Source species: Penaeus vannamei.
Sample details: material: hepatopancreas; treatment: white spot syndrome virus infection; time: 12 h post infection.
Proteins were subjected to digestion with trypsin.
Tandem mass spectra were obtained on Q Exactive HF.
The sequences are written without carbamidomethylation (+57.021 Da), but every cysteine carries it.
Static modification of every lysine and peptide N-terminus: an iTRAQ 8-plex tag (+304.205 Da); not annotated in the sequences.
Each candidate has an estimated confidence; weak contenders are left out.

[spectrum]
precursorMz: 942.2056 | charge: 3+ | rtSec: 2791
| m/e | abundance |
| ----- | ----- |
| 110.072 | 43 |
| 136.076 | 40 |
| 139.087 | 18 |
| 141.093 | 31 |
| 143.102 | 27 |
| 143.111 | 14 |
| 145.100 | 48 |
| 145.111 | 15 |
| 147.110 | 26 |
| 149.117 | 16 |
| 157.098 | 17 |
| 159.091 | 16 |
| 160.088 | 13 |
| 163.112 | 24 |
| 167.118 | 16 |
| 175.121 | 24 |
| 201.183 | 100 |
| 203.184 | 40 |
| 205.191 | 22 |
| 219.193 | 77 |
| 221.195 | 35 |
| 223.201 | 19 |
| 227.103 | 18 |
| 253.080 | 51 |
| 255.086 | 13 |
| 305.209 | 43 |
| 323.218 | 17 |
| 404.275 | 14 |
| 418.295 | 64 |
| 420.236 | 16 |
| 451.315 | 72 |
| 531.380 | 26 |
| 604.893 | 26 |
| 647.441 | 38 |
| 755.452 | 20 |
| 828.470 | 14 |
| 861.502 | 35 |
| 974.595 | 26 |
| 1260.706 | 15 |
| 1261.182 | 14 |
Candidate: LLSQDLPEDWDKEPVK 99%
Elemental formula: C107[13C]21H206N29[15N]3O38; Calculated mass: 2823.5786 Da; Backbone bonds with an ion: 8 of 15; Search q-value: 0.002; Observed mass: 2823.595 Da; Specificity: one end was not made by the enzyme; Order not shown by the fragments: S3-D5, P7-D9, W10-D11, K12-E13, P14-V15
Assignments: 159.09 W immonium, 418.30 b_1, 451.32 y_1, 531.38 b_2, 604.89 y_5++, 647.44 y_3, 755.45 y_7++, 861.50 b_5, 974.60 b_6